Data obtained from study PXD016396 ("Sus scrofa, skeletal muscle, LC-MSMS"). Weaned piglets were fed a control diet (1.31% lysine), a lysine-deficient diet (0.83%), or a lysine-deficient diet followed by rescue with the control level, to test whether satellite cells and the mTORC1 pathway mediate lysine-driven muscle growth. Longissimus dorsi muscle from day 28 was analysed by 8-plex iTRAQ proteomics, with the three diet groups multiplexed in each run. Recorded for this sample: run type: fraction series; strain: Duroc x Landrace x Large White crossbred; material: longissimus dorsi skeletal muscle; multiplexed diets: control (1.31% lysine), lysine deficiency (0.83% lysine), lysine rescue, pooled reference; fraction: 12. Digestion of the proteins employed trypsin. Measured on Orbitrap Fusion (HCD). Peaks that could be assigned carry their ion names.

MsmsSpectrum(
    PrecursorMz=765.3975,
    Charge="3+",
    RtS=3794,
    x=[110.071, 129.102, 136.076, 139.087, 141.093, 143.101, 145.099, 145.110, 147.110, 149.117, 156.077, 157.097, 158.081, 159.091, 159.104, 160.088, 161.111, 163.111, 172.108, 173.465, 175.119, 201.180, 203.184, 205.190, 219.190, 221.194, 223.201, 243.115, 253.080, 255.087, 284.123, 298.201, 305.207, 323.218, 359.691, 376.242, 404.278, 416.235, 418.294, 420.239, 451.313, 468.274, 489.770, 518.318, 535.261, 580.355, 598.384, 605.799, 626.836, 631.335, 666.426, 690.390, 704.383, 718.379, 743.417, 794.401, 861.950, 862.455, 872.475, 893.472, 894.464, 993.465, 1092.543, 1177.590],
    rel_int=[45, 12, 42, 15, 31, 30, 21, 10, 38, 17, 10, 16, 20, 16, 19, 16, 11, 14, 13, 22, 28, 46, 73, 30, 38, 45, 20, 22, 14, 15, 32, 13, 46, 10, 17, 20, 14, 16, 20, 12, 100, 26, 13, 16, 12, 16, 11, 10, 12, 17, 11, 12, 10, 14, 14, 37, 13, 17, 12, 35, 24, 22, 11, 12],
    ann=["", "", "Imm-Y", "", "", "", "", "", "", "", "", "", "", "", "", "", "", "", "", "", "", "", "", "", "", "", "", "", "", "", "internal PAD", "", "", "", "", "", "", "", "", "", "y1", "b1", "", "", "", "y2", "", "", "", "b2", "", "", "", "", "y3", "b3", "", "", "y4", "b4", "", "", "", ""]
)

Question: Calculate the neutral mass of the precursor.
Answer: Multiplying (m/z − 1.00728) by 3 gives a neutral mass of 2293.171 Da.

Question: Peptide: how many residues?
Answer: Its length is 13 residues.

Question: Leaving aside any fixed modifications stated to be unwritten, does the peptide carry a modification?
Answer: Yes. To be listed: an iTRAQ 8-plex tag on the N-terminus and an iTRAQ 8-plex tag on K13.

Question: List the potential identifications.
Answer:
1. [iTRAQ8plex]-YYYVPADFVEYEK[iTRAQ8plex] | 0.99